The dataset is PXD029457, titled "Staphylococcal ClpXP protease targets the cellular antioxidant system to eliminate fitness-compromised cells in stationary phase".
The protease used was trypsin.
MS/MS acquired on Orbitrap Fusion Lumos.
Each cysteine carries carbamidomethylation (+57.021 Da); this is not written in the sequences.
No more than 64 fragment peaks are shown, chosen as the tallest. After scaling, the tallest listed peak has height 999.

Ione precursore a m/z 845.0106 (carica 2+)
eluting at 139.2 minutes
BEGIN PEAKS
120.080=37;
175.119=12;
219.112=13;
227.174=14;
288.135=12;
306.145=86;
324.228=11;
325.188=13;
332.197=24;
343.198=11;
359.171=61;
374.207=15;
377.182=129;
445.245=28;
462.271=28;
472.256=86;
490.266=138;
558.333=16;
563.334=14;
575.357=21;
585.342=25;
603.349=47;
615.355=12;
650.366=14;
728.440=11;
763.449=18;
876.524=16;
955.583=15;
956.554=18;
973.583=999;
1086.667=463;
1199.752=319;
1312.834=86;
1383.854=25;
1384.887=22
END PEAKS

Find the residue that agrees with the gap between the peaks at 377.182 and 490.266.
Spacing 113.084 -> leucine or isoleucine (L/I), residue mass 113.084.

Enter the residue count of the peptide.
Residue count: 16.

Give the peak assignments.
imm(F) 120.080, y1 175.119, AF internal 219.112, LI internal 227.174, b3-18 288.135, b3 306.145, IIP internal 324.228, FAL internal 332.197, b4-18 359.171, b4 377.182, a5 462.271, b5-18 472.256, b5 490.266, y5 563.334, a6 575.357, b6-18 585.342, b6 603.349, y6 650.366, y7 763.449, y8 876.524, y9-17 956.554, y9 973.583, y10 1086.667, y11 1199.752, y12 1312.834

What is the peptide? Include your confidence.
SAFALIIPILSGFIAR, 99%

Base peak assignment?
m/z 973.583 corresponds to y9, i.e. the last 9 residues (PILSGFIAR), charge 1+.

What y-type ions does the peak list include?
y1, y5, y6, y7, y8, y9, y10, y11 and y12.

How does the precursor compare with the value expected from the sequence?
The calculated value is m/z 845.0085, and the resulting error is +2.4 ppm.